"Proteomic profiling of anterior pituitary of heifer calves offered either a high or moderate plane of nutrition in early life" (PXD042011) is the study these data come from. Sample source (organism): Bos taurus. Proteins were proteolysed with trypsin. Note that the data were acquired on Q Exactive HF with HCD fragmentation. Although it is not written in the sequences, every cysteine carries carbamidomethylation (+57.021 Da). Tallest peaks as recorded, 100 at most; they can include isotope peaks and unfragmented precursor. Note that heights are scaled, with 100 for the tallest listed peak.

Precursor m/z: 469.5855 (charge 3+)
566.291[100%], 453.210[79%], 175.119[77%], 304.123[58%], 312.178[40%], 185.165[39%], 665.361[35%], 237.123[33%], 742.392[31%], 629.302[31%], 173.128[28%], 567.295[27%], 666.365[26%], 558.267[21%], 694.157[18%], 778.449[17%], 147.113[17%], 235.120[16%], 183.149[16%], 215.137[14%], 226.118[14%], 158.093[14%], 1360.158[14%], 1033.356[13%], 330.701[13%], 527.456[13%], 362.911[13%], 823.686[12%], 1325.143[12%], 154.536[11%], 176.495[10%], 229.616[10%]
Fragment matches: [(175.12, "y1 +R"), (453.21, "y3 +YD"), (566.29, "y4 +L"), (665.36, "y5 +V"), (778.45, "y6 +L"), (158.09, "b2++ +KW"), (558.27, "b4 +NE"), (629.30, "b5 +A"), (742.39, "b6 +L"), (567.30, "y4 M+1"), (666.37, "y5 M+1")]
Ranked matches:
1. KWNEALVLYDR (99%)
Molecular formula: C65H99N17O18 | Bonds covered: 7 of 10 | Protein match: Signal recognition particle subunit SRP68 (SRP68, A0A3Q1LNK7) | Location: 478-488 | Organism: Bos taurus | Measured neutral mass: 1405.735 Da